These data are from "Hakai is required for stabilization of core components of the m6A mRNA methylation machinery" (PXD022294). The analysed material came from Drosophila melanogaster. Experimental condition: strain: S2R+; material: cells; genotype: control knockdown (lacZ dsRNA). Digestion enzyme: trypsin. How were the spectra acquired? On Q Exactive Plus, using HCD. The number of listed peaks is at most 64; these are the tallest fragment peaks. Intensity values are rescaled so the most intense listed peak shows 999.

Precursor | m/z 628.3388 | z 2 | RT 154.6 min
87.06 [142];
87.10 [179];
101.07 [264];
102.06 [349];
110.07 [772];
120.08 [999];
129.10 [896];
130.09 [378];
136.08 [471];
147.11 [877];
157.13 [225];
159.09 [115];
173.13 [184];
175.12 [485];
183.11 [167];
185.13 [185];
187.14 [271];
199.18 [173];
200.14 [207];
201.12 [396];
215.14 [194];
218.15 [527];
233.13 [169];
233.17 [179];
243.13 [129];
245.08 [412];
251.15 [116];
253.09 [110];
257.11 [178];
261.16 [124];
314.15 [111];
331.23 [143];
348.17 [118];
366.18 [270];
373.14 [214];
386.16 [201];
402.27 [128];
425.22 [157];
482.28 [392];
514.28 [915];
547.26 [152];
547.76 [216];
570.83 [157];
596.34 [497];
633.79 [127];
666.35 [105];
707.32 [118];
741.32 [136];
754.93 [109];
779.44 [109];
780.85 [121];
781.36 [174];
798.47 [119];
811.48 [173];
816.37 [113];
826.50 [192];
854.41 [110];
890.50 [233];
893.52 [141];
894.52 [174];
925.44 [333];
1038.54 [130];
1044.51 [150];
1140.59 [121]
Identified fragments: 147.11 y1 +K; 218.15 y2 +A; 331.23 y3 +L; 402.27 y4 +A; 890.50 y8; 514.28 y9²⁺ +H; 570.83 y10²⁺ +L; 366.18 b3 +DLH; 741.32 b6 +DM[Oxidation]L; 854.41 b7 +L; 925.44 b8 +A; 1038.54 b9 +L; 129.10 y1-H2O; 130.09 y1-NH3; 200.14 y2-H2O; 826.50 y8-CH4SO; 482.28 y9-CH4SO²⁺; 348.17 b3-H2O; 201.12 a2; 596.34 precursor-CH4SO²⁺; 110.07 immonium H
Match: DLHDM[Oxidation]LLALAK
Reliability: confident
Modified residues: oxidation on M5
Molecular formula: C55H94N14O17S
Precursor mass error: -0.9 ppm
Matched intensity: 47%
Bond coverage: 8 of 10
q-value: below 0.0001
Protein: Rhea, isoform B (rhea, Q9VSL8)
Species: Drosophila melanogaster
Measured neutral mass: 1254.663 Da